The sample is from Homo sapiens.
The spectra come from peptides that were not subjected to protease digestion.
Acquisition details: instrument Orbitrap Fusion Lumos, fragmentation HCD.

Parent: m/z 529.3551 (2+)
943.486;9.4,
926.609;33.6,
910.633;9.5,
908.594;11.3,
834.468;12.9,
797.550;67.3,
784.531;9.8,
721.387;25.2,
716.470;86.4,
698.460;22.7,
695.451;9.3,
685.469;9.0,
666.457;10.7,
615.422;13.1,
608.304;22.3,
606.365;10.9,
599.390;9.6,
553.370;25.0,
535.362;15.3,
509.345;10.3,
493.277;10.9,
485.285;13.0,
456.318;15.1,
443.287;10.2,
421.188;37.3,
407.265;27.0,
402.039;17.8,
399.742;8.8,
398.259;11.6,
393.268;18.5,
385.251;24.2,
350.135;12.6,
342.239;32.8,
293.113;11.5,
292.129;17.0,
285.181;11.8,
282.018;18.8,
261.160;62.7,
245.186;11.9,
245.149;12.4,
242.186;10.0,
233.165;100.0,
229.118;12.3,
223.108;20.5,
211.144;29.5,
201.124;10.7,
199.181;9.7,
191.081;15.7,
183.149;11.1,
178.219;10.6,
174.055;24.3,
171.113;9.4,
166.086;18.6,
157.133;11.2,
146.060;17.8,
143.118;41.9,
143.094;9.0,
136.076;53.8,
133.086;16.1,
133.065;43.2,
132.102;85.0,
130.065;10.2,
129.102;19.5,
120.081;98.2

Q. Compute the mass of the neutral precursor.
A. A neutral mass of 1056.696 Da follows from (m/z − 1.00728) × 2.

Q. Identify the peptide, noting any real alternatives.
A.
1. FLLKLTPLL - secure

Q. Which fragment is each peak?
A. 120.081 [Imm-F] | 132.102 [y1] | 183.149 [int(PL-CO)] | 211.144 [int(PL)] | 233.165 [a2] | 242.186 [int(LK)] | 245.186 [y2] | 261.160 [b2] | 342.239 [y3] | 398.259 [b7-H2O++] | 407.265 [b7++] | 443.287 [y4] | 456.318 [int(LKLT)] | 615.422 [b5] | 666.457 [y6-H2O] | 698.460 [b6-H2O] | 716.470 [b6] | 797.550 [y7] | 908.594 [b8-H2O] | 910.633 [y8] | 926.609 [b8]